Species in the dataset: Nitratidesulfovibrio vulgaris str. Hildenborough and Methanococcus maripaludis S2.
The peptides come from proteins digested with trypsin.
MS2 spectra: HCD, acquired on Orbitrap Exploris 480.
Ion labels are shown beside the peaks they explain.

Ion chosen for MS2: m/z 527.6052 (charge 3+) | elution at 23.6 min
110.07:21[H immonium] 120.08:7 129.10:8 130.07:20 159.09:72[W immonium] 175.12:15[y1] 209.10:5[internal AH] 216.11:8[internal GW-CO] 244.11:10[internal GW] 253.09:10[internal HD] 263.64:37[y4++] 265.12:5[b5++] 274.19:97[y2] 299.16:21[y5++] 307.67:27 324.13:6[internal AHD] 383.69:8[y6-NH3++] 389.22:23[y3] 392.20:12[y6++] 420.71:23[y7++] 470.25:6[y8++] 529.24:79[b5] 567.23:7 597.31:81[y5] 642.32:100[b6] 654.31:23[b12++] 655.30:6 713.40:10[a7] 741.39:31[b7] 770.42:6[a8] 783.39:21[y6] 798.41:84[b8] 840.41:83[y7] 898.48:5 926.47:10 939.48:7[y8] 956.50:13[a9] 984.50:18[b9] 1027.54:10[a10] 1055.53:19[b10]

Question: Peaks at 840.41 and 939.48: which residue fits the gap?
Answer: The spacing of 99.07 matches valine (V), whose residue mass is 99.07.

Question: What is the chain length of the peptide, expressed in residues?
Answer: Residues: 14.

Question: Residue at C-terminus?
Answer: Residue: arginine (R).

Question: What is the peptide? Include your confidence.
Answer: AARDDIVGWAHDVR (confidence 0.99)

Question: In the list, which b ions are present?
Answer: b5, b6, b7, b8, b9, b10 and b12.